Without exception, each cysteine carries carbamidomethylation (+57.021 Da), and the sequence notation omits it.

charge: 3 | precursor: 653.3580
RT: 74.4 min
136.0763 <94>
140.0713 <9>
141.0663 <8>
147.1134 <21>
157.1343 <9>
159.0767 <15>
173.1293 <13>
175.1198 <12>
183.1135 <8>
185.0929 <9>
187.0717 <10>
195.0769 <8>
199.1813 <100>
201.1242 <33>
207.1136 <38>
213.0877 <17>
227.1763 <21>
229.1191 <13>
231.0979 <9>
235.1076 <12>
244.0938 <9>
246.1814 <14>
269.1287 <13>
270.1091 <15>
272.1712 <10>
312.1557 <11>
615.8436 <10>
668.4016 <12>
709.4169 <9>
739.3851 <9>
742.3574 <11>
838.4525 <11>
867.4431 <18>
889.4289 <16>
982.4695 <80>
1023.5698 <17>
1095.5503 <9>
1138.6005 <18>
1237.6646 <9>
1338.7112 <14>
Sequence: ETVLSPTHEEVITYIVK, probability 90%
Molecular formula: C89H144N20O29 | Theoretical neutral mass: 1957.0408 Da | Precursor mass error: +5.8 ppm | Bond coverage: 4 of 16 | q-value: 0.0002 | Protein: Proline--tRNA ligase (proS, Q1Q7M8) | Location: 103-119 | Species: Kuenenia stuttgartiensis | Order not fixed by the main ion series: E1-T2, V3-T7, H8-I15
Peak assignments: 136.0763 Y immonium, 147.1134 y1, 213.0877 b2-H2O, 231.0979 b2, 246.1814 y2, 312.1557 b3-H2O, 615.8436 y10 2+

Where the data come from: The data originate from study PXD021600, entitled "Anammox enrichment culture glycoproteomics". Species in the dataset: Candidatus Kuenenia stuttgartensis and Candidatus Brocadia sapporoensis. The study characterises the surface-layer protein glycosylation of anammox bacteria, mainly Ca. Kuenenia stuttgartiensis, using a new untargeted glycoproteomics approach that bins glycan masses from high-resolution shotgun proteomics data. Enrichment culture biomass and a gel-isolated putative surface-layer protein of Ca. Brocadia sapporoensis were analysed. Sample conditions: material: enrichment culture biomass. Protease used: trypsin. Instrument: Q Exactive (fragmentation by HCD).